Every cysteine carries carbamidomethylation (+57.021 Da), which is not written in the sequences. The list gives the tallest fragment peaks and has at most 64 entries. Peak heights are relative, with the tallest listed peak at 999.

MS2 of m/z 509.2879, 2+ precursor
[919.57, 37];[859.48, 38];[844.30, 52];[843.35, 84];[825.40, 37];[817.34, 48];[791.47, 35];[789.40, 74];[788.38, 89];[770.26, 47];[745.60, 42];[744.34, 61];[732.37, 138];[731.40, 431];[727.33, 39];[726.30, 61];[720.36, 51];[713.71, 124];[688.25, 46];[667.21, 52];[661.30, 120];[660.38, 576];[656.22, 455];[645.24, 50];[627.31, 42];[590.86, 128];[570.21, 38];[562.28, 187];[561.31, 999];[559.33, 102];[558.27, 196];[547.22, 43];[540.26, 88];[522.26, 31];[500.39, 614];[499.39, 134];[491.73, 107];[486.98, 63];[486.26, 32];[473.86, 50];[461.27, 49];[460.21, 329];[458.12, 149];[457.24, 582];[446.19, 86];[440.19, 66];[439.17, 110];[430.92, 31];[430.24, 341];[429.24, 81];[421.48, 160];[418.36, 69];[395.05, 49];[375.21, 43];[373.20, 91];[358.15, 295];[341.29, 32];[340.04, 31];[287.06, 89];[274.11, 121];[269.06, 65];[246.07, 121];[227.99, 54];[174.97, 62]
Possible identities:
1. ASQAVTSVVR 99%
Mods: none
Chemical formula: C42H76N14O15
Mass error: -0.2 ppm
Backbone bonds with an ion: 9 of 9
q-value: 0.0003
Neutral mass: 1016.561 Da
Order not fixed by the main ion series: none
What each peak is: 174.97 -> y1, 274.11 -> y2, 373.20 -> y3, 460.21 -> y4, 561.31 -> y5, 660.38 -> y6, 731.40 -> y7, 859.48 -> y8, 430.24 -> y8++, 473.86 -> y9++, 287.06 -> b3, 358.15 -> b4, 457.24 -> b5, 558.27 -> b6, 645.24 -> b7, 744.34 -> b8, 843.35 -> b9, 269.06 -> b3-H2O, 340.04 -> b4-H2O, 439.17 -> b5-H2O, 540.26 -> b6-H2O, 627.31 -> b7-H2O, 726.30 -> b8-H2O, 825.40 -> b9-H2O, 429.24 -> a5, 500.39 -> p-H2O++, 458.12 -> b5 isotope, 461.27 -> y4 isotope, 562.28 -> y5 isotope, 661.30 -> y6 isotope, 732.37 -> y7 isotope, 844.30 -> b9 isotope

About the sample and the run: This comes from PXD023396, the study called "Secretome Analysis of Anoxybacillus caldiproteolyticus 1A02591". Derived from Thermaerobacillus caldiproteolyticus. Conditions of this sample: strain: 1A02591; material: culture supernatant (secretome); medium: casein medium (0.3% casein, 0.2% yeast extract, artificial seawater, pH 7.5); time: 12 h growth at 55°C; extract: TCA/acetone precipitated proteins, trypsin digest; genome: JAEILW000000000. The peptides result from digestion with trypsin. Mass spectrometer LTQ Orbitrap Elite, fragmentation CID. Fragment m/z values are accurate only to about 0.5.